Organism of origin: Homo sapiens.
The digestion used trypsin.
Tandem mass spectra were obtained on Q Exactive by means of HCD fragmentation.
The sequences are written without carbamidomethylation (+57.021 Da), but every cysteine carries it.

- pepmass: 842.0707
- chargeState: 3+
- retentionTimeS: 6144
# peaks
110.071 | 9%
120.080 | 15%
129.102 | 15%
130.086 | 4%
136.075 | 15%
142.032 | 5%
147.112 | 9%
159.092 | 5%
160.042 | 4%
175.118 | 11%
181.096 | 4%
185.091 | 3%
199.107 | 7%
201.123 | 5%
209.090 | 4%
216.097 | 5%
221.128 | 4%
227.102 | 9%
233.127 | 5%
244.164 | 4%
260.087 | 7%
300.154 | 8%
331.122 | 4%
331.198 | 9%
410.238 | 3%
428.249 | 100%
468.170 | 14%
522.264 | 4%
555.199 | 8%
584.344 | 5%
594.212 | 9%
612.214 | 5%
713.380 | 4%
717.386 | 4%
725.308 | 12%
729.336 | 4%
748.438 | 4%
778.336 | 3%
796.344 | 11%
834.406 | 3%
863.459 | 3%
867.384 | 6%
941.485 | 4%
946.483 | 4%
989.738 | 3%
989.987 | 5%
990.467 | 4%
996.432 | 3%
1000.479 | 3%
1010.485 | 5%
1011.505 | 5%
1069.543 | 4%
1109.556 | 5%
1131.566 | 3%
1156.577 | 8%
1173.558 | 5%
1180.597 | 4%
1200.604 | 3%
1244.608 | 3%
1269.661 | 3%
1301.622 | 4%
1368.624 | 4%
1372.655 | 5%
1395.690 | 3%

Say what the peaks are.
[(129.102, "y1-H2O"), (130.086, "y1-NH3"), (147.112, "y1"), (181.096, "a2"), (185.091, "int(PS)"), (201.123, "int(IS)"), (209.090, "b2"), (216.097, "int(SQ)"), (260.087, "int(SGD)"), (300.154, "int(LEG)"), (331.122, "int(SQD)"), (331.198, "y3"), (410.238, "y4-H2O"), (428.249, "y4"), (468.170, "b5"), (555.199, "b6"), (584.344, "y6"), (594.212, "b7-H2O"), (612.214, "b7"), (713.380, "y7"), (725.308, "b8"), (778.336, "b9-H2O"), (796.344, "b9"), (867.384, "b10"), (941.485, "y9"), (996.432, "b11"), (1069.543, "y10"), (1156.577, "y11"), (1269.661, "y12"), (1368.624, "b15")]

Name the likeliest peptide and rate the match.
(pyro)-QPSGDSGLAAETSAISQDLEGVPPSK 99%

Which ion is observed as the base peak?
At m/z 428.249: y4, corresponding to the last 4 residues (PPSK), charge 1+.